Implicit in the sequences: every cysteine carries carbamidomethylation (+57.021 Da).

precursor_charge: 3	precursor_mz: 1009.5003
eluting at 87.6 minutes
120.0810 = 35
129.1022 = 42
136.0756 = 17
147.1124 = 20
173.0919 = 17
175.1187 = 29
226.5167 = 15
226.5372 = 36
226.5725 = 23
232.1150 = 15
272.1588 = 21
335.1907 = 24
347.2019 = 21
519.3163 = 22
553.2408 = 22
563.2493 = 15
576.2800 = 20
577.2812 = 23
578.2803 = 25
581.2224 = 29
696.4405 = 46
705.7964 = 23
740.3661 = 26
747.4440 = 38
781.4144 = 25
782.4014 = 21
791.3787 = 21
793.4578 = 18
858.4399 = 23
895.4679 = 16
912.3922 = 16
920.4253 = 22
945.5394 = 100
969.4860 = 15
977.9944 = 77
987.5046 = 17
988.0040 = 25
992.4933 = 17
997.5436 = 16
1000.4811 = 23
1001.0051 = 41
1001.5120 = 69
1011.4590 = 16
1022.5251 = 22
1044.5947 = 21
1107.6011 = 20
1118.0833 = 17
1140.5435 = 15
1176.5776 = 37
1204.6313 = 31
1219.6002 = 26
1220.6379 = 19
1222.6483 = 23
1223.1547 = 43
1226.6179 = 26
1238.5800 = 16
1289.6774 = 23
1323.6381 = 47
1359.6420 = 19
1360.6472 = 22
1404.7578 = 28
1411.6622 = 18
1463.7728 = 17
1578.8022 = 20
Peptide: ATTDFDELKNCDVISICVPTPLDKFK, probability 90%
PTMs: only the fixed ones
Elemental formula: C133H212N32O44S2
Matched intensity: 22%
Bond coverage: 8 of 25
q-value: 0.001
Species: Fervidobacterium pennivorans
Neutral mass: 3025.479 Da
Residues the ladder does not order: A1-T2, T3-D12, V13-I14, S15-I16, P19-T20, P21-F25
Peak assignments: 147.1124 y1; 747.4440 y6; 945.5394 y8; 1044.5947 y9; 1204.6313 y10; 1404.7578 y12; 173.0919 b2; 705.7964 b12^2+; 1140.5435 b20^2+; 129.1022 y1-H2O; 120.0810 immonium F

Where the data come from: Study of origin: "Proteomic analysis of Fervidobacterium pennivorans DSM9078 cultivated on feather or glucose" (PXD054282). organism=Fervidobacterium pennivorans DSM 9078. Sample conditions: strain: DSM 9078; genome: CP003260. Digested with trypsin. Instrument of acquisition: Orbitrap Exploris 480.